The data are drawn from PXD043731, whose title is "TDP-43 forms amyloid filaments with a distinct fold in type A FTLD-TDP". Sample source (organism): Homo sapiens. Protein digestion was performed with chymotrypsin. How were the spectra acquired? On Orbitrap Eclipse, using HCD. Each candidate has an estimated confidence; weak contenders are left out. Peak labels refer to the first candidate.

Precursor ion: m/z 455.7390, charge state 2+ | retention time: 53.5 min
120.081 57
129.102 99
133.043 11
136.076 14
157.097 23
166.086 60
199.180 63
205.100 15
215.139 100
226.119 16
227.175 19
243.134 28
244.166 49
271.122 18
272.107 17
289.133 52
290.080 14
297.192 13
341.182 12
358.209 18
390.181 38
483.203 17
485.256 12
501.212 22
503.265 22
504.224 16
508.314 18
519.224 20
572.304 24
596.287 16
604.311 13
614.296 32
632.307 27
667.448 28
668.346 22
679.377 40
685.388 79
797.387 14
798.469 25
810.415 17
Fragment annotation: 166.086 is y1, 508.314 is y4, 668.346 is y5, 797.387 is y6, 243.134 is b2, 632.307 is b5, 614.296 is b5-H2O, 215.139 is a2, 604.311 is a5, 390.181 is int C(+57.02)KT, 503.265 is int C(+57.02)KTL, 519.224 is int EC(+57.02)KT, 120.081 is immonium F, 133.043 is immonium C(cam)
Potential peptides:
1. LEC(+57.02)KTLF (confidence 0.99)
Mods: carbamidomethylation on C3
Theoretical neutral mass: 909.4630 Da
Intensity explained: 39%
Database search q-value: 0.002
Order not shown by the fragments: K4-T5